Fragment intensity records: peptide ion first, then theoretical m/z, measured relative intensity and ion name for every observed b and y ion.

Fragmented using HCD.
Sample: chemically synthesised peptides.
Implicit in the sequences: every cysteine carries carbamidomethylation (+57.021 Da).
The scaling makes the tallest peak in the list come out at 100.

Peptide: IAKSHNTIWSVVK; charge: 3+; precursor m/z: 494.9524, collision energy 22
946.536 [2] "y8"
865.489 [1] "b8"
832.493 [10] "y7"
752.405 [4] "b7"
731.445 [19] "y6"
685.383 [100] "y12(2+)"
668.872 [7] "b12(2+)"
649.864 [75] "y11(2+)"
618.361 [57] "y5"
585.817 [16] "y10(2+)"
569.804 [5] "b10(2+)"
542.301 [3] "y9(2+)"
537.314 [10] "b5"
526.288 [11] "b9(2+)"
473.771 [4] "y8(2+)"
433.248 [32] "b8(2+)"
432.282 [8] "y4"
376.706 [35] "b7(2+)"
366.226 [1] "y6(2+)"
345.250 [1] "y3"
326.182 [23] "b6(2+)"
309.684 [3] "y5(2+)"
269.161 [5] "b5(2+)"
246.181 [5] "y2"
185.128 [22] "b2"
147.113 [11] "y1"

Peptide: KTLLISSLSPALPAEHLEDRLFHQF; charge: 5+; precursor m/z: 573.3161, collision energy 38
1341.670 [5] "y10"
1204.611 [24] "y9"
1091.527 [20] "y8"
962.484 [11] "y7"
911.965 [7] "y15(2+)"
876.447 [18] "y14(2+)"
856.550 [15] "b8"
847.457 [16] "y6"
819.905 [100] "y13(2+)"
771.378 [18] "y12(2+)"
743.466 [45] "b7"
735.860 [15] "y11(2+)"
671.339 [25] "y10(2+)"
656.434 [9] "b6"
640.664 [7] "y16(3+)"
584.634 [4] "y14(3+)"
578.272 [7] "y4"
569.402 [24] "b5"
546.939 [31] "y13(3+)"
546.267 [4] "y8(2+)"
481.746 [5] "y7(2+)"
472.295 [4] "b9(2+)"
456.318 [56] "b4"
431.204 [29] "y3"
343.234 [13] "b3"
294.145 [18] "y2"
230.150 [5] "b2"
166.086 [31] "y1"

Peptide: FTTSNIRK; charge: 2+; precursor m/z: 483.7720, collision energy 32
819.468 [34] "y7"
718.421 [100] "y6"
617.373 [36] "y5"
530.341 [12] "y4"
416.298 [4] "y3"
410.238 [22] "y7(2+)"
359.714 [15] "y6(2+)"
309.190 [3] "y5(2+)"
303.214 [3] "y2"
249.123 [19] "b2"
147.113 [3] "y1"

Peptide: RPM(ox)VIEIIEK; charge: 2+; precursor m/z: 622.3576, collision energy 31
1097.602 [44] "b9"
1087.607 [2] "y9"
968.560 [69] "b8"
855.476 [100] "b7"
744.450 [1] "y6"
742.392 [78] "b6"
631.366 [3] "y5"
613.349 [31] "b5"
544.307 [1] "y9(2+)"
502.324 [16] "y4"
500.265 [3] "b4"
484.784 [3] "b8(2+)"
428.241 [10] "b7(2+)"
389.239 [26] "y3"
371.699 [16] "b6(2+)"
307.178 [4] "b5(2+)"
276.155 [65] "y2"
254.161 [3] "b2"
147.113 [60] "y1"

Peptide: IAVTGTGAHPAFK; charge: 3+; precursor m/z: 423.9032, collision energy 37
986.505 [13] "y10"
885.458 [18] "y9"
828.436 [10] "y8"
727.389 [22] "y7"
671.372 [2] "b8"
670.367 [5] "y6"
600.335 [4] "b7"
599.330 [11] "y5"
493.756 [2] "y10(2+)"
462.271 [100] "y4"
443.233 [5] "y9(2+)"
414.722 [8] "y8(2+)"
365.218 [13] "y3"
364.198 [6] "y7(2+)"
335.687 [2] "y6(2+)"
300.169 [5] "y5(2+)"
294.181 [36] "y2"
284.197 [1] "b3"
185.128 [52] "b2"
183.113 [5] "y3(2+)"
147.113 [21] "y1"

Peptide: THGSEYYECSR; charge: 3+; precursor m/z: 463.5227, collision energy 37
877.351 [2] "y6"
838.337 [2] "b7"
714.288 [37] "y5"
675.273 [25] "b6"
551.224 [100] "y4"
512.210 [45] "b5"
422.182 [75] "y3"
383.167 [15] "b4"
338.140 [2] "b6(2+)"
296.135 [17] "b3"
262.151 [21] "y2"
239.114 [56] "b2"
211.594 [2] "y3(2+)"
175.119 [23] "y1"

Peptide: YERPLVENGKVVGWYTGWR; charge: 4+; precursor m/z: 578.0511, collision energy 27
1058.526 [4] "b9"
1001.505 [5] "b8"
925.432 [11] "y7"
895.965 [10] "b15(2+)"
887.462 [12] "b7"
882.465 [6] "y15(2+)"
814.433 [31] "b14(2+)"
776.389 [13] "y13(2+)"
758.420 [36] "b6"
721.394 [23] "b13(2+)"
711.867 [17] "y12(2+)"
692.883 [9] "b12(2+)"
682.331 [35] "y5"
673.030 [8] "y17(3+)"
659.351 [32] "b5"
654.846 [6] "y11(2+)"
643.349 [7] "b11(2+)"
631.328 [11] "b16(3+)"
543.291 [4] "b14(3+)"
519.267 [100] "y4"
449.214 [19] "b3"
444.235 [11] "b7(2+)"
418.220 [53] "y3"
379.713 [9] "b6(2+)"
361.198 [8] "y2"
341.669 [6] "y5(2+)"
330.179 [7] "b5(2+)"
293.113 [4] "b2"
260.137 [14] "y4(2+)"
209.614 [2] "y3(2+)"
175.119 [13] "y1"